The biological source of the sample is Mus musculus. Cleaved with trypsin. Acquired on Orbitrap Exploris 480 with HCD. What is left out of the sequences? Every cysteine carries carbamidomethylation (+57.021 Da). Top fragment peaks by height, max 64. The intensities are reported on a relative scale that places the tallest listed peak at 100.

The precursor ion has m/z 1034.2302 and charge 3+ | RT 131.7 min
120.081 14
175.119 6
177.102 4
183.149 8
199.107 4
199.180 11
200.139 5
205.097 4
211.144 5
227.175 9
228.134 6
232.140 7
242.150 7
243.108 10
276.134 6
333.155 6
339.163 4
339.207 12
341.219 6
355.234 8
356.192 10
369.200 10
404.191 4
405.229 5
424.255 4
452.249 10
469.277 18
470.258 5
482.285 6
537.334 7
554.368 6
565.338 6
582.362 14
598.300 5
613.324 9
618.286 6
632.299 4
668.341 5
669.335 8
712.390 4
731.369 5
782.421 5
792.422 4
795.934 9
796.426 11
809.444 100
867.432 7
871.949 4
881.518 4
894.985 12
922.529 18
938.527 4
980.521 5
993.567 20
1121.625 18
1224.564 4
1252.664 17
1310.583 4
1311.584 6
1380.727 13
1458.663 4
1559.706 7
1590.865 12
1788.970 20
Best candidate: LLQNILDAGFQVPTPIQMQAIPVMLHGR (prob. 0.99)
Molecular formula: C140H230N38O37S2 | Theoretical neutral mass: 3099.6726 Da | Precursor mass error: -1.2 ppm | Bonds covered: 20 of 27 | From protein: Probable ATP-dependent RNA helicase DDX52 (Ddx52, Q8K301) | Measured neutral mass: 3099.669 Da | Residues whose order the peaks leave open: L6-A8, F10-V12, P13-T14, P15-I16
Fragment ions:
175.119	y_1 +R
232.140	y_2 +G
369.200	y_3 +H
482.285	y_4 +L
613.324	y_5 +M
712.390	y_6 +V
809.444	y_7 +P
405.229	y_7 2+
922.529	y_8 +I
993.567	y_9 +A
1121.625	y_10 +Q
1252.664	y_11 +M
1380.727	y_12 +Q
1590.865	y_14 +PI
795.934	y_14 2+
1788.970	y_16 +PT
894.985	y_16 2+
227.175	b_2 +LL
355.234	b_3 +Q
469.277	b_4 +N
582.362	b_5 +I
881.518	b_8 +LDA
938.527	b_9 +G
792.422	y_7-NH3
452.249	b_4-NH3
565.338	b_5-NH3
199.180	a_2
554.368	a_5
177.102	internal-GF-CO
183.149	internal-PI-CO
199.107	internal-PT
200.139	internal-NI-CO
205.097	internal-GF
211.144	internal-PI
228.134	internal-NI
242.150	internal-LQ
243.108	internal-QN
276.134	internal-FQ
333.155	internal-GFQ
341.219	internal-NIL
356.192	internal-LQN
404.191	internal-AGFQ
598.300	internal-PIQMQ
668.341	internal-PTPIQM
669.335	internal-PIQMQA
120.081	imm(F)